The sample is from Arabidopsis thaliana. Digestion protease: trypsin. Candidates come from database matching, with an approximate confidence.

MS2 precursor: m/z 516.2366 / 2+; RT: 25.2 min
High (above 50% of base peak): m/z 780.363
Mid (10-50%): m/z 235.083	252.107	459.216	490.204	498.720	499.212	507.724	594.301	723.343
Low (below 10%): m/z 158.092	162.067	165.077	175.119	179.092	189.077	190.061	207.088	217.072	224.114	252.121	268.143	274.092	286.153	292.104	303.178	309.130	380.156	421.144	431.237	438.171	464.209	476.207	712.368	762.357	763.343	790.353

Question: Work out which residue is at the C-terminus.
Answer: Arginine, symbol R.

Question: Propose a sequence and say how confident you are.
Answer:
* NHGEYQQR [firm, 99%]

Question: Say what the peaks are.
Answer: 175.119 = y1 +R; 303.178 = y2 +Q; 431.237 = y3 +Q; 594.301 = y4 +Y; 723.343 = y5 +E; 780.363 = y6 +G; 459.216 = y7^2+ +H; 252.107 = b2 +NH; 309.130 = b3 +G; 438.171 = b4 +E; 158.092 = y1-NH3; 286.153 = y2-NH3; 762.357 = y6-H2O; 763.343 = y6-NH3; 235.083 = b2-NH3; 292.104 = b3-NH3; 421.144 = b4-NH3; 224.114 = a2; 507.724 = precursor-NH3^2+

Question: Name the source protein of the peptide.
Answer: La-related protein 6B (LARP6B, O80567), residues 136 to 143 (other genes whose proteins hold it: 1).